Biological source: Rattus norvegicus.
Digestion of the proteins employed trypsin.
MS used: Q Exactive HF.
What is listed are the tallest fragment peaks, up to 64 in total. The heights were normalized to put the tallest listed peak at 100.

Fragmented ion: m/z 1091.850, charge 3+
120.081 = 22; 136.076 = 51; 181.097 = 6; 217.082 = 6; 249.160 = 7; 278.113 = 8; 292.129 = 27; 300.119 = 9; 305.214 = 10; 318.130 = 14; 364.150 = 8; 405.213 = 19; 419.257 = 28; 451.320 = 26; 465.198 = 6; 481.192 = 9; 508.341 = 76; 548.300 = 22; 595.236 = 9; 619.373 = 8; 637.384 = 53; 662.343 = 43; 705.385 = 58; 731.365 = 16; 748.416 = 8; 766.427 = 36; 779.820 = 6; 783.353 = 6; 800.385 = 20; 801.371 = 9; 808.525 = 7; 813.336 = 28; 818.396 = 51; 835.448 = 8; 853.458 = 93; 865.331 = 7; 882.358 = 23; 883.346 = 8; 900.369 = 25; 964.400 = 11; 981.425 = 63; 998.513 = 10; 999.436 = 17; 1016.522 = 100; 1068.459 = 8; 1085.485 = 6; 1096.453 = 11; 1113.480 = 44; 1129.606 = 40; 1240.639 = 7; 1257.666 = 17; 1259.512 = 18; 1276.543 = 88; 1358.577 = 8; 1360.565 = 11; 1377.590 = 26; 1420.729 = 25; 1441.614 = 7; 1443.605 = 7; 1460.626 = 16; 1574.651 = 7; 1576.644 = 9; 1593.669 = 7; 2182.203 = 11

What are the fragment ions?
m/z 451.320: y1
m/z 508.341: y2
m/z 637.384: y3
m/z 766.427: y4
m/z 853.458: y5
m/z 1016.522: y6
m/z 1129.606: y7
m/z 1257.666: y8
m/z 1420.729: y9
m/z 419.257: b1
m/z 548.300: b2
m/z 662.343: b3
m/z 813.336: b4
m/z 900.369: b5
m/z 999.436: b6
m/z 1113.480: b7
m/z 1276.543: b8
m/z 1377.590: b9
m/z 1593.669: b11
m/z 619.373: y3-18
m/z 748.416: y4-18
m/z 835.448: y5-18
m/z 998.513: y6-18
m/z 1240.639: y8-17
m/z 882.358: b5-18
m/z 883.346: b5-17
m/z 981.425: b6-18
m/z 1096.453: b7-17
m/z 1259.512: b8-17
m/z 1360.565: b9-17
m/z 1460.626: b10-18
m/z 1576.644: b11-17
m/z 1085.485: a7
m/z 217.082: internal TD
m/z 278.113: internal NY
m/z 292.129: internal YQ
m/z 300.119: internal TTD-18
m/z 318.130: internal TTD
m/z 364.150: internal TDF
m/z 405.213: internal IYQ
m/z 465.198: internal TTDF
m/z 481.192: internal YTTD
m/z 120.081: imm F
m/z 136.076: imm Y
m/z 305.214: whole tag

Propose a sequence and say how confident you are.
1. (tmtpro)-NENC(triox)SVNYTTDFIYQLYSEEGK(tmtpro): 90%

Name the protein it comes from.
ATP-dependent 6-phosphofructokinase, platelet type (Pfkp, P47860), residues 638 to 659.

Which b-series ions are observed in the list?
b1, b2, b3, b4, b5, b6, b7, b8, b9 and b11.